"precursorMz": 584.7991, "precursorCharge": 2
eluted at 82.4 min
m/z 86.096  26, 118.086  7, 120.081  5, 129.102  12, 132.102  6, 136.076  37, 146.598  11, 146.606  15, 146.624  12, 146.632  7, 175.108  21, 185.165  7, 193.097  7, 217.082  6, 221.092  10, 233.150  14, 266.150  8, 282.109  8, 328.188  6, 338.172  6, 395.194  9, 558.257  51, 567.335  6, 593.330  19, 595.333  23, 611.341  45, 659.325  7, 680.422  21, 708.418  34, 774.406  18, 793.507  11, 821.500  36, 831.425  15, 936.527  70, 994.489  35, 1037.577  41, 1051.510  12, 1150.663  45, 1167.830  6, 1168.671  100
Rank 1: LVDPSVYGYGV - 0.99
Mods: none
Molecular formula: C55H81N11O17
Calculated monoisotopic mass: 1167.5812 Da
Precursor mass error: +2.1 ppm
Bonds covered: 6 of 10
Taxon: Homo sapiens
Observed mass: 1167.584 Da
Order taken from the database: L1-D3, P4-V6
Annotated peaks: 558.26 = y5, 611.34 = b6, 136.08 = imm Y, 994.49 = b9, 86.10 = imm L/I, 175.11 = y2, 593.33 = b6-H2O, 774.41 = b7, 831.43 = b8, 1051.51 = b10, 395.19 = y4, 185.17 = a2, 118.09 = y1, 338.17 = y3, 328.19 = b3

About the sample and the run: Species: Homo sapiens. Sample conditions: run type: fraction series; strain: SK-N-MC expressing HLA-A*02:01; material: cells; health: Ewing sarcoma; treatment: untreated; extract: HLA class I peptides (bb7.2 immunoprecipitation); fraction: 2. Proteolytic digestion was not part of the sample preparation. Measurements were performed with Orbitrap Fusion as the instrument.